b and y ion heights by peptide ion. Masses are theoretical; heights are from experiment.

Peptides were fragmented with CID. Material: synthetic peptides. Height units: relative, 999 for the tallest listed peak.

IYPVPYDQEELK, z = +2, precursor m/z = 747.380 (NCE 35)
mz: 277.155, rel_int: 50, ann: b2; mz: 374.207, rel_int: 40, ann: b3; mz: 473.276, rel_int: 60, ann: b4; mz: 511.245, rel_int: 190, ann: y8²⁺; mz: 609.306, rel_int: 999, ann: y10²⁺; mz: 646.341, rel_int: 30, ann: y5; mz: 690.838, rel_int: 40, ann: y11²⁺; mz: 1021.484, rel_int: 579, ann: y8; mz: 1120.552, rel_int: 20, ann: y9; mz: 1217.605, rel_int: 200, ann: y10

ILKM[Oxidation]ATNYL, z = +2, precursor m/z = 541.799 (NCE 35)
mz: 227.175, rel_int: 250, ann: b2; mz: 295.165, rel_int: 380, ann: y2; mz: 355.270, rel_int: 40, ann: b3; mz: 394.720, rel_int: 40, ann: b7²⁺; mz: 409.208, rel_int: 100, ann: y3; mz: 476.252, rel_int: 969, ann: b8²⁺; mz: 485.257, rel_int: 100, ann: y8²⁺; mz: 502.306, rel_int: 90, ann: b4; mz: 510.256, rel_int: 450, ann: y4; mz: 573.343, rel_int: 210, ann: b5
mz: 581.293, rel_int: 30, ann: y5; mz: 674.391, rel_int: 220, ann: b6; mz: 728.328, rel_int: 100, ann: y6; mz: 788.433, rel_int: 470, ann: b7; mz: 856.423, rel_int: 999, ann: y7; mz: 951.497, rel_int: 160, ann: b8; mz: 969.507, rel_int: 120, ann: y8

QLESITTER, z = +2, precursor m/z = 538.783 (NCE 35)
mz: 175.119, rel_int: 30, ann: y1; mz: 242.150, rel_int: 60, ann: b2; mz: 304.162, rel_int: 60, ann: y2; mz: 353.690, rel_int: 10, ann: y6²⁺; mz: 371.193, rel_int: 40, ann: b3; mz: 405.209, rel_int: 220, ann: y3; mz: 418.211, rel_int: 30, ann: y7²⁺; mz: 506.257, rel_int: 999, ann: y4; mz: 571.309, rel_int: 20, ann: b5; mz: 619.341, rel_int: 140, ann: y5
mz: 706.373, rel_int: 250, ann: y6; mz: 835.416, rel_int: 210, ann: y7

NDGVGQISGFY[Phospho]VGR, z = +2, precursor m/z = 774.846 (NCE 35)
mz: 230.077, rel_int: 50, ann: b2; mz: 232.140, rel_int: 50, ann: y2; mz: 287.099, rel_int: 90, ann: b3; mz: 331.209, rel_int: 140, ann: y3; mz: 386.167, rel_int: 100, ann: b4; mz: 433.184, rel_int: 10, ann: y7²⁺; mz: 443.188, rel_int: 40, ann: b5; mz: 489.726, rel_int: 20, ann: y8²⁺; mz: 553.755, rel_int: 100, ann: y9²⁺; mz: 571.247, rel_int: 110, ann: b6
mz: 574.238, rel_int: 250, ann: y4; mz: 582.266, rel_int: 50, ann: y10²⁺; mz: 631.800, rel_int: 100, ann: y11²⁺; mz: 660.311, rel_int: 320, ann: y12²⁺; mz: 684.331, rel_int: 250, ann: b7; mz: 717.824, rel_int: 170, ann: y13²⁺; mz: 721.307, rel_int: 180, ann: y5; mz: 778.328, rel_int: 30, ann: y6; mz: 828.385, rel_int: 30, ann: b9; mz: 865.360, rel_int: 999, ann: y7
mz: 975.453, rel_int: 90, ann: b10; mz: 978.444, rel_int: 420, ann: y8; mz: 1106.503, rel_int: 30, ann: y9; mz: 1163.525, rel_int: 669, ann: y10; mz: 1218.483, rel_int: 90, ann: b11; mz: 1262.593, rel_int: 20, ann: y11; mz: 1317.551, rel_int: 100, ann: b12; mz: 1319.614, rel_int: 20, ann: y12; mz: 1374.573, rel_int: 50, ann: b13

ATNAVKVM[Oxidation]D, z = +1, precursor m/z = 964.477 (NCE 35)
mz: 358.172, rel_int: 90, ann: b4; mz: 380.149, rel_int: 40, ann: y3; mz: 457.241, rel_int: 170, ann: b5; mz: 508.244, rel_int: 430, ann: y4; mz: 585.336, rel_int: 70, ann: b6; mz: 607.312, rel_int: 70, ann: y5; mz: 678.349, rel_int: 90, ann: y6; mz: 684.404, rel_int: 999, ann: b7; mz: 792.392, rel_int: 80, ann: y7; mz: 831.439, rel_int: 569, ann: b8

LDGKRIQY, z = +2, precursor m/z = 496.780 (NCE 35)
mz: 182.081, rel_int: 170, ann: y1; mz: 229.118, rel_int: 40, ann: b2; mz: 286.140, rel_int: 90, ann: b3; mz: 310.140, rel_int: 70, ann: y2; mz: 342.214, rel_int: 30, ann: b6²⁺; mz: 354.214, rel_int: 20, ann: y5²⁺; mz: 382.724, rel_int: 999, ann: y6²⁺; mz: 406.243, rel_int: 529, ann: b7²⁺; mz: 423.224, rel_int: 50, ann: y3; mz: 440.238, rel_int: 190, ann: y7²⁺
mz: 570.336, rel_int: 20, ann: b5; mz: 579.325, rel_int: 70, ann: y4; mz: 683.420, rel_int: 40, ann: b6; mz: 707.420, rel_int: 70, ann: y5; mz: 764.441, rel_int: 90, ann: y6; mz: 811.478, rel_int: 100, ann: b7; mz: 879.468, rel_int: 20, ann: y7

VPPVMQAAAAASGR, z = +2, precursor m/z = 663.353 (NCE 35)
mz: 197.128, rel_int: 20, ann: b2; mz: 232.140, rel_int: 20, ann: y2; mz: 294.181, rel_int: 20, ann: b3; mz: 319.172, rel_int: 20, ann: y3; mz: 390.210, rel_int: 40, ann: y4; mz: 393.250, rel_int: 30, ann: b4; mz: 401.712, rel_int: 20, ann: y9²⁺; mz: 461.247, rel_int: 60, ann: y5; mz: 516.766, rel_int: 10, ann: y11²⁺; mz: 524.290, rel_int: 50, ann: b5
mz: 532.284, rel_int: 100, ann: y6; mz: 565.293, rel_int: 150, ann: y12²⁺; mz: 603.321, rel_int: 70, ann: y7; mz: 613.819, rel_int: 999, ann: y13²⁺; mz: 652.349, rel_int: 30, ann: b6; mz: 674.358, rel_int: 70, ann: y8; mz: 723.386, rel_int: 40, ann: b7; mz: 794.423, rel_int: 40, ann: b8; mz: 802.417, rel_int: 90, ann: y9; mz: 865.460, rel_int: 40, ann: b9
mz: 933.457, rel_int: 110, ann: y10; mz: 936.497, rel_int: 40, ann: b10; mz: 1007.534, rel_int: 20, ann: b11; mz: 1032.526, rel_int: 20, ann: y11; mz: 1129.578, rel_int: 420, ann: y12; mz: 1151.588, rel_int: 10, ann: b13

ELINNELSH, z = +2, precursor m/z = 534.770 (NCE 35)
mz: 156.077, rel_int: 20, ann: y1; mz: 243.134, rel_int: 340, ann: b2; mz: 356.218, rel_int: 380, ann: b3; mz: 357.164, rel_int: 120, ann: y6²⁺; mz: 413.706, rel_int: 579, ann: y7²⁺; mz: 470.261, rel_int: 80, ann: b4; mz: 485.235, rel_int: 360, ann: y4; mz: 599.278, rel_int: 400, ann: y5; mz: 713.321, rel_int: 999, ann: y6; mz: 826.430, rel_int: 320, ann: b7

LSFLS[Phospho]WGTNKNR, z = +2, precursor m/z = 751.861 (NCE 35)
mz: 289.162, rel_int: 150, ann: y2; mz: 345.188, rel_int: 40, ann: y6²⁺; mz: 348.192, rel_int: 100, ann: b3; mz: 417.257, rel_int: 220, ann: y3; mz: 438.228, rel_int: 90, ann: y7²⁺; mz: 461.276, rel_int: 250, ann: b4; mz: 521.727, rel_int: 150, ann: y8²⁺; mz: 531.300, rel_int: 200, ann: y4; mz: 578.269, rel_int: 180, ann: y9²⁺; mz: 607.784, rel_int: 729, ann: b10²⁺
mz: 632.347, rel_int: 140, ann: y5; mz: 651.803, rel_int: 619, ann: y10²⁺; mz: 664.805, rel_int: 210, ann: b11²⁺; mz: 689.369, rel_int: 999, ann: y6; mz: 695.319, rel_int: 769, ann: y11²⁺; mz: 875.448, rel_int: 999, ann: y7; mz: 972.423, rel_int: 30, ann: b8; mz: 1042.447, rel_int: 170, ann: y8; mz: 1086.466, rel_int: 40, ann: b9; mz: 1155.531, rel_int: 30, ann: y9
mz: 1302.599, rel_int: 30, ann: y10